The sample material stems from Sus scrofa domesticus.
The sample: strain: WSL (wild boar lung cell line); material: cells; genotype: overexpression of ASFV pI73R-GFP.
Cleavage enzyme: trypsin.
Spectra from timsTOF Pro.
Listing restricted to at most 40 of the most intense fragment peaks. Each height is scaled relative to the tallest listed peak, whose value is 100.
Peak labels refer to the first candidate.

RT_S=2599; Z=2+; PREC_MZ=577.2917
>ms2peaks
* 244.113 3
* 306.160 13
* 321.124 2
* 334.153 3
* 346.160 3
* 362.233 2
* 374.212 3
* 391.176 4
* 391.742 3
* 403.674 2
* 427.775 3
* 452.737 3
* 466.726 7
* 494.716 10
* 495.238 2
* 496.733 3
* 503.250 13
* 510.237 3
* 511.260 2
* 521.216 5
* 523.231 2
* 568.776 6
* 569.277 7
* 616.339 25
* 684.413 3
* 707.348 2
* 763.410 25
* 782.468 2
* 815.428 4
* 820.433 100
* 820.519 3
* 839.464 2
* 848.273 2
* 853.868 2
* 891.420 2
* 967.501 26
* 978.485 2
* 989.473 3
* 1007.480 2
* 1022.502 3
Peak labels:
m/z 374.212: y_3 +AQR
m/z 503.250: y_4 +E
m/z 616.339: y_5 +L
m/z 763.410: y_6 +F
m/z 820.433: y_7 +G
m/z 967.501: y_8 +F
m/z 334.153: b_2 +WF
m/z 391.176: b_3 +G
m/z 306.160: a_2
m/z 568.776: prec-NH3 2+
m/z 569.277: prec-NH3 2+ iso1
Shortlist:
- WFGFLEAQR, very high, 99%
Modified residues: none
Chemical formula: C56H76N14O13
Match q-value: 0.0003
Precursor neutral mass: 1152.569 Da